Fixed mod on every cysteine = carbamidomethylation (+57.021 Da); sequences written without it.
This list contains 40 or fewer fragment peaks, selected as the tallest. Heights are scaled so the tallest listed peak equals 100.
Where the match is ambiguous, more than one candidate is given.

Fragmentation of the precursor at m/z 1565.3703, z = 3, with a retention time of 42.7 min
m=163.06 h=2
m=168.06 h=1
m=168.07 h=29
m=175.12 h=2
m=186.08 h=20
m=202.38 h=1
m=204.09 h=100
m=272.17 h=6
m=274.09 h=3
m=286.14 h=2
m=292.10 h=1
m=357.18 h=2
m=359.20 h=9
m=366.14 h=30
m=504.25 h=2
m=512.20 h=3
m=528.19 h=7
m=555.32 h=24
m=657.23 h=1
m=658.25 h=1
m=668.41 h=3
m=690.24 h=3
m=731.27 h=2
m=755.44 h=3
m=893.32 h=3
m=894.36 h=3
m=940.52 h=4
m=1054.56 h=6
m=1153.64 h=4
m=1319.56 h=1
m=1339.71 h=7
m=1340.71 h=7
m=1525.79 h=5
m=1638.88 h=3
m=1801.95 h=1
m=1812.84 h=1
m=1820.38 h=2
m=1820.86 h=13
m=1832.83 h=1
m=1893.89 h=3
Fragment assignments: no ion series assigned
Sequences that fit: no reliable match
Precursor neutral mass: 4693.089 Da

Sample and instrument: Enzyme: trypsin. Fragmentation was done with HCD.